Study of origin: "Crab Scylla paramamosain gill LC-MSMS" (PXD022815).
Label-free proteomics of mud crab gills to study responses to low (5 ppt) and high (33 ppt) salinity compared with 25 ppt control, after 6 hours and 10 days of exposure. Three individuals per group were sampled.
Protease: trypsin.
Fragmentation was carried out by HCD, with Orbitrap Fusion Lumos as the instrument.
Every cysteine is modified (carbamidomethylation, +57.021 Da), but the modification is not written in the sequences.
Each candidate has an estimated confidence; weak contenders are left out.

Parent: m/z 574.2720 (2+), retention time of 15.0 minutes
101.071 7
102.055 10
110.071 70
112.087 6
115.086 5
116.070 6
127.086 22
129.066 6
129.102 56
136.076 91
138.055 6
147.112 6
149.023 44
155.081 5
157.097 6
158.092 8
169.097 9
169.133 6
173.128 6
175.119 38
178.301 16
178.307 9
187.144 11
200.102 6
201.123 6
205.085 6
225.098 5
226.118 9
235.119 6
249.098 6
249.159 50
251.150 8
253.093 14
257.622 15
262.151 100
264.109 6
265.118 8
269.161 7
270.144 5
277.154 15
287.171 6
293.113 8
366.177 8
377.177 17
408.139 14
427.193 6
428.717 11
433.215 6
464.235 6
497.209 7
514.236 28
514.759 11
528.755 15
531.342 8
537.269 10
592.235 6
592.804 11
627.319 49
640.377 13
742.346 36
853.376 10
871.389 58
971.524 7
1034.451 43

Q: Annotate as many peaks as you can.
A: y1 +R 175.119, y2 +S 262.151, y3 +D 377.177, y4 +H 514.236, y4^2 257.622, y5 +I 627.319, y6 +D 742.346, y7 +E 871.389, y8 +Y 1034.451, b2 +IY 277.154, y1-NH3 158.092, y4-NH3 497.209, y7-H2O 853.376, y7-H2O^2 427.193, a2 249.159, int(HD-CO) 225.098, int(IH) 251.150, int(HD) 253.093, int(YE-CO) 265.118, int(YE) 293.113, int(DIH) 366.177, int(YED) 408.139, imm E 102.055, imm H 110.071, imm R-NH3 112.087, imm Y 136.076

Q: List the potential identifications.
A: IYEDIHDSR [0.99]

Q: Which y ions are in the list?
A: y1, y2, y3, y4, y5, y6, y7 and y8.

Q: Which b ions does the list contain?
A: b2.

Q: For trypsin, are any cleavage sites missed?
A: None present.

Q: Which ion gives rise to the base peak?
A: At m/z 262.151: y2, corresponding to the last 2 residues (SR), charge 1+.